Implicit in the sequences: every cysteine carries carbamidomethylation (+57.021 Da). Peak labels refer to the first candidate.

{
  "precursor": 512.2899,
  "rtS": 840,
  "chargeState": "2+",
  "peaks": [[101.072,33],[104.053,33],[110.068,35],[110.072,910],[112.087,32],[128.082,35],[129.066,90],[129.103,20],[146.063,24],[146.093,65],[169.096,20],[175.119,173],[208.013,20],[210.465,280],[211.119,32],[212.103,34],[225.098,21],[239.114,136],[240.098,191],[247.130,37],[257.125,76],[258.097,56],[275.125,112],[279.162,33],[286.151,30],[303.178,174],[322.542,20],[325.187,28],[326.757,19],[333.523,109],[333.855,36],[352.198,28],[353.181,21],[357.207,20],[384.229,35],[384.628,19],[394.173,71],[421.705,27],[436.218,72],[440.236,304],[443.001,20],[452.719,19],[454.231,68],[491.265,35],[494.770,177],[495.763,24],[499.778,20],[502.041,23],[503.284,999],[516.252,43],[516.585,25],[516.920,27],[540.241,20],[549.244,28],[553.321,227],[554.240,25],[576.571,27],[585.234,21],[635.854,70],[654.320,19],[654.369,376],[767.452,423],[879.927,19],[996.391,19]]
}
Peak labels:
a1+: 101.072
imm(H): 110.072
imm(R-NH3): 112.087
y1+: 175.119
b2-H2O+: 239.114
b2-NH3+: 240.098
b2+: 257.125
y2-NH3+: 286.151
y2+: 303.178
b3-H2O+: 352.198
b3-NH3+: 353.181
y6++: 384.229
y3+: 440.236
b4-NH3+: 454.231
parent-H2O++: 503.284
y4+: 553.321
y5+: 654.369
y6+: 767.452
Possible peptides:
  QQLTLHQR (confidence 0.99)
PTMs: none | Chemical formula: C43H74N16O13 | Monoisotopic mass: 1022.5621 Da | Intensity explained: 68% | Stretches of unproven order: none

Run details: Sample species: Homo sapiens. Recorded for this sample: strain: U2OS; material: cells; method: Q Exactive HF; fraction: F4. Protein cleavage by trypsin. MS2 fragmentation method: HCD.